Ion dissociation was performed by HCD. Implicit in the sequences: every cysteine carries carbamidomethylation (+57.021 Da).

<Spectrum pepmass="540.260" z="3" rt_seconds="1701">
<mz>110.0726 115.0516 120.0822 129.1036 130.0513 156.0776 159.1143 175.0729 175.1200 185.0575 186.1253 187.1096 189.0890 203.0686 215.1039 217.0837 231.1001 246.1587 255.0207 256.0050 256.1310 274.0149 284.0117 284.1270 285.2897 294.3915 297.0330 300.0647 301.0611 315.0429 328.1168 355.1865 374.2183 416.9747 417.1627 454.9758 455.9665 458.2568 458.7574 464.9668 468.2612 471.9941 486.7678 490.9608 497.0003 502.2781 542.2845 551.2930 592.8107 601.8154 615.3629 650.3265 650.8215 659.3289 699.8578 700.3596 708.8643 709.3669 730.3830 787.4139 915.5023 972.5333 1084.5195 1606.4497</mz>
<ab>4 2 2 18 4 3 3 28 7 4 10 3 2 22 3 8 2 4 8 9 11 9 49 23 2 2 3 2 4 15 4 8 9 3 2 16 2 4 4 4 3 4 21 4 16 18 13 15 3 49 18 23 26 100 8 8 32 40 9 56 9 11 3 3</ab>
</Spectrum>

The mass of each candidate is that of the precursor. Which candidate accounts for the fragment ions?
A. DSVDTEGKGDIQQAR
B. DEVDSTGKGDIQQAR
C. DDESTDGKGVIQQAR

A: DSVDTEGKGDIQQAR.

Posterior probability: 90%
Peak identities: 159.1143 [internal SV-CO], 175.0729 [a2], 175.1200 [y1], 185.0575 [b2-H2O], 186.1253 [internal GK], 187.1096 [internal SV], 189.0890 [internal DT-CO], 203.0686 [b2], 215.1039 [internal VD], 217.0837 [internal DT], 231.1001 [internal TE], 246.1587 [y2], 284.1270 [b3-H2O], 374.2183 [y3], 417.1627 [b4], 458.2568 [y8²⁺], 458.7574 [y8²⁺ iso1], 486.7678 [y9²⁺], 502.2781 [y4], 542.2845 [y10-H2O²⁺], 551.2930 [y10²⁺], 592.8107 [y11-H2O²⁺], 601.8154 [y11²⁺], 615.3629 [y5], 650.3265 [y12-H2O²⁺], 650.8215 [y12-NH3²⁺], 659.3289 [y12²⁺], 699.8578 [y13-H2O²⁺], 700.3596 [y13-NH3²⁺], 708.8643 [y13²⁺], 709.3669 [y13²⁺ iso1], 730.3830 [y6], 787.4139 [y7], 915.5023 [y8], 972.5333 [y9]